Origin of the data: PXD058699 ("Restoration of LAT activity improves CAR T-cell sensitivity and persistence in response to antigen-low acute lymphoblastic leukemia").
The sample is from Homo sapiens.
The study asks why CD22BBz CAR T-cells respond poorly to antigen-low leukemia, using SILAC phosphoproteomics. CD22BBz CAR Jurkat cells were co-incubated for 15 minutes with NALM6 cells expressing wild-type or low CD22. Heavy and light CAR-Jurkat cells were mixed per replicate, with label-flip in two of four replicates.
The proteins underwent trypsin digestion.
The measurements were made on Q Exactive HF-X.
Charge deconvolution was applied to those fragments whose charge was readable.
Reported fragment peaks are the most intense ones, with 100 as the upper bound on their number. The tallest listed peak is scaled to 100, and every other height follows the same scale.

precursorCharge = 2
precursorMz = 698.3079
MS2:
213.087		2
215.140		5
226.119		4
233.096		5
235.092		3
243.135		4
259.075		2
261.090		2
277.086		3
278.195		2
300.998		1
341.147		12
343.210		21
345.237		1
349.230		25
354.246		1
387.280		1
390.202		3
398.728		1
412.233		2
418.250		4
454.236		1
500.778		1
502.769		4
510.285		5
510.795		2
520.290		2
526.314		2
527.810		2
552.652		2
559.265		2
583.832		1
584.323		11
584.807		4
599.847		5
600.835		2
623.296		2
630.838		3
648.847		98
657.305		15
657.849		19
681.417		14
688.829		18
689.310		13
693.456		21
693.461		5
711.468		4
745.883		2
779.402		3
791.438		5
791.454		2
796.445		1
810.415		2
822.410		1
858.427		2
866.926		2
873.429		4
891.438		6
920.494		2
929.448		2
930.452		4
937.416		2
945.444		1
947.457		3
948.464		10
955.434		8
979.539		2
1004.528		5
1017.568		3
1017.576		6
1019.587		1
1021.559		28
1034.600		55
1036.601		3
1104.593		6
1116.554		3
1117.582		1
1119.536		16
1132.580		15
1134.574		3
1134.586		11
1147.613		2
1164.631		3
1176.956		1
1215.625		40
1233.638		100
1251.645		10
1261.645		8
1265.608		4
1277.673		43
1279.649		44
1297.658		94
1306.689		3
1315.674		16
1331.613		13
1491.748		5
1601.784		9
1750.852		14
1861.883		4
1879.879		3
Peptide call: EM(ox)PQDLRS(ph)PAR
Confidence: highly likely
Other contenders: none found
PTMs: oxidation on M2 and phosphorylation on S8
Chemical formula: C53H91N18O22PS
Error: -0.1 ppm
Backbone bonds with an ion: 3 of 10
From protein: Small glutamine-rich tetratricopeptide repeat-containing protein alpha (SGTA, O43765)
Protein positions: 70-80
Species: Homo sapiens
Residues whose order the peaks leave open: E1-M2, P3-D5, L6-S8, P9-R11
Ions assigned: 213.09: b2-64 | 259.08: b2-18 | 277.09: b2 | 343.21: y3 | 390.20: y6^2 | 398.73: y7-98^2 | 412.23: y4-98 | 584.81: y10-98^2 | 681.42: y6-98 | 689.31: parent-18^2 | 779.40: y6 | 796.45: y7-98 | 822.41: b7-64 | 955.43: b8-98 | 1021.56: y9-98 | 1119.54: y9